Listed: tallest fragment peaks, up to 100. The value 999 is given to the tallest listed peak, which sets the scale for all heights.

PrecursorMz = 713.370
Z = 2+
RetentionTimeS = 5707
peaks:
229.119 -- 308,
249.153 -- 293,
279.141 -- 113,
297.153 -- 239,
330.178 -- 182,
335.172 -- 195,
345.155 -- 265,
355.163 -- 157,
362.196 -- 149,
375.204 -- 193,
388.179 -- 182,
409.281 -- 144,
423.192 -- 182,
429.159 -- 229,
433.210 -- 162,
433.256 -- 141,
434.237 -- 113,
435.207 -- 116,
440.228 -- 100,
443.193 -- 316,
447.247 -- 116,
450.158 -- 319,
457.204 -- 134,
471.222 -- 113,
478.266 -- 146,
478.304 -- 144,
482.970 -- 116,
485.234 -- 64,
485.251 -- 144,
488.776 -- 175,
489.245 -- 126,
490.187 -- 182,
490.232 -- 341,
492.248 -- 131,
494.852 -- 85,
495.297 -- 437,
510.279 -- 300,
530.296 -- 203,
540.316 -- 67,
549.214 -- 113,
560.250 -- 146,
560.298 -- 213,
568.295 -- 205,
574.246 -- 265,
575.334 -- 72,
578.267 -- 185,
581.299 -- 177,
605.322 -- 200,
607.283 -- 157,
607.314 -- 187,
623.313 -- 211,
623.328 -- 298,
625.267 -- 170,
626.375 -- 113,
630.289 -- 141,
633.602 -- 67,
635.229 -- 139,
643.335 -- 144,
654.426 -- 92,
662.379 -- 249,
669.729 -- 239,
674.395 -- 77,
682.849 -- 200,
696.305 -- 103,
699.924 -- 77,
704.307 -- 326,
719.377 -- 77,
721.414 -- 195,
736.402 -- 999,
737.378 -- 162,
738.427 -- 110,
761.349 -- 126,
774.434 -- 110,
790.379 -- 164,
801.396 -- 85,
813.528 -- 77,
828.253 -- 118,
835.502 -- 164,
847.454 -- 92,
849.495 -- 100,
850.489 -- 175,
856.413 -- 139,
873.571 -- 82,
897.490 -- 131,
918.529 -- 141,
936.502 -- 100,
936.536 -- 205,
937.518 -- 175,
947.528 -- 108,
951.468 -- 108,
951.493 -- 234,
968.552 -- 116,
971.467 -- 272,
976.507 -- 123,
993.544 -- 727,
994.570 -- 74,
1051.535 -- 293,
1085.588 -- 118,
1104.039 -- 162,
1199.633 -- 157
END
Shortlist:
1. DLGFGSILNFNTK - firm
Modified residues: none
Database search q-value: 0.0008
Protein match: 1,3-beta-glucan synthase component bgs4 (bgs4, O74475)
Protein's organism: Schizosaccharomyces pombe
Neutral mass: 1424.725 Da
Labelled peaks: 229.119 [b(2)], 433.210 [b(4)], 490.232 [b(5)], 492.248 [y(4)-NH3], 623.313 [y(5)], 719.377 [y(6)-NH3], 736.402 [y(6)], 849.495 [y(7)], 976.507 [y(9)-NH3], 993.544 [y(9)]

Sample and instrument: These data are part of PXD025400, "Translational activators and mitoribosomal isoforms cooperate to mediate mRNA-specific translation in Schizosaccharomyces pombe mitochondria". Material from Schizosaccharomyces pombe 927 was analysed. Sample conditions: material: mitochondria; extract: anti-cMyc immunoprecipitate. For digestion, trypsin was used. These spectra were measured on timsTOF Pro.